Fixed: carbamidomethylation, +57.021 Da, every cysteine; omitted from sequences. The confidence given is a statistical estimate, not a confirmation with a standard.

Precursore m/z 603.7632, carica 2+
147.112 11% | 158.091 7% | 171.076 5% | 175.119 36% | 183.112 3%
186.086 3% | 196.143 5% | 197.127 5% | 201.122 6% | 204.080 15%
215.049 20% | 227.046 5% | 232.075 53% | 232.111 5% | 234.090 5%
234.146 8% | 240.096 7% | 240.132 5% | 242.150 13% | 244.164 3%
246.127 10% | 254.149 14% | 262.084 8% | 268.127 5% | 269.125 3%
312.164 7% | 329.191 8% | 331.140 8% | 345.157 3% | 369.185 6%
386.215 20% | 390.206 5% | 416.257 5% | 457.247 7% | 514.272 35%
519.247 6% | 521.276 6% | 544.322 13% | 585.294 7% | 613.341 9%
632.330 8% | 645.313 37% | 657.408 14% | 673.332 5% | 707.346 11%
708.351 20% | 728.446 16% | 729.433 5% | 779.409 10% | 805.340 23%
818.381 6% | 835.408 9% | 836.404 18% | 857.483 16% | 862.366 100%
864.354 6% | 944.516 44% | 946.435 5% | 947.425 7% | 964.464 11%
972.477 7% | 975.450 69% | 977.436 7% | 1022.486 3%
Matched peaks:
175.119	y1 +R
329.191	y3 +PG
386.215	y4 +G
457.247	y5 +A
514.272	y6 +G
645.313	y7 +M
805.340	y8 +C
862.366	y9 +G
975.450	y10 +L
232.075	b2 +AC
345.157	b3 +L
158.091	y1-NH3
312.164	y3-NH3
369.185	y4-NH3
204.080	a2
186.086	internal-GAG
331.140	internal-CLG
Possible peptides:
1) ACLGCMGAGPGR	99%
Formula: C46H79N17O15S3
Precursor mass error: +1.2 ppm
Bonds covered: 9 of 11
Protein: Protein disulfide isomerase CRELD1 (CRELD1, Q96HD1)
Location: 277-288
Species: Homo sapiens
Observed mass: 1205.512 Da
Order taken from the database: A1-C2, P10-G11

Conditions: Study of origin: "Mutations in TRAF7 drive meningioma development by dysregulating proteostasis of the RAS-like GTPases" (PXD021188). Taxon: Homo sapiens. Experimental condition: material: primary meningeal cells; extract: tryptic digest, total proteome. Digestion: trypsin. What were the spectra measured on? Q Exactive HF.